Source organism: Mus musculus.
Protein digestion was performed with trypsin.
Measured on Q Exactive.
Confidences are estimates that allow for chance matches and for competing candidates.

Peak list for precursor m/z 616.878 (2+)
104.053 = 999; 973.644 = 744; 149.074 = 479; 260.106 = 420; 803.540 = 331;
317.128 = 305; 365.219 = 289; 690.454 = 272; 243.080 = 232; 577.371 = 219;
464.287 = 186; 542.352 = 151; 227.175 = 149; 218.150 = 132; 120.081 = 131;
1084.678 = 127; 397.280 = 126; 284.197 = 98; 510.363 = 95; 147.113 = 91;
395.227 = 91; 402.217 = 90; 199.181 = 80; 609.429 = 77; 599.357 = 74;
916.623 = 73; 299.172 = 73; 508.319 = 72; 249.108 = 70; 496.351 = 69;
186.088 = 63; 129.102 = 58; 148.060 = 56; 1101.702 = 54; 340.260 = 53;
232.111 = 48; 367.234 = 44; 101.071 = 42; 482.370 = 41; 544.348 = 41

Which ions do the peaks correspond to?
147.11 -> y1 +K, 218.15 -> y2 +A, 365.22 -> y3 +F, 464.29 -> y4 +V, 577.37 -> y5 +L, 690.45 -> y6 +L, 803.54 -> y7 +L, 916.62 -> y8 +L, 973.64 -> y9 +G, 1101.70 -> y10 +Q, 260.11 -> b2 +MQ, 317.13 -> b3 +G, 129.10 -> y1-H2O, 1084.68 -> y10-NH3, 243.08 -> b2-NH3, 232.11 -> a2, 186.09 -> int. QG, 199.18 -> int. LL-CO, 227.18 -> int. LL, 284.20 -> int. GLL, 299.17 -> int. QGL, 340.26 -> int. LLL, 397.28 -> int. GLLL, 101.07 -> imm(Q), 104.05 -> imm(M), 120.08 -> imm(F)

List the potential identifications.
MQGLLLLVFAK
Match probability: 99%
Lower-ranked matches: none

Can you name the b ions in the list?
b2 and b3.

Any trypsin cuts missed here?
No.

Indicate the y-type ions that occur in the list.
y1, y2, y3, y4, y5, y6, y7, y8, y9 and y10.

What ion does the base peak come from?
The signal at m/z 104.053 is annotated imm(M): the immonium ion of methionine.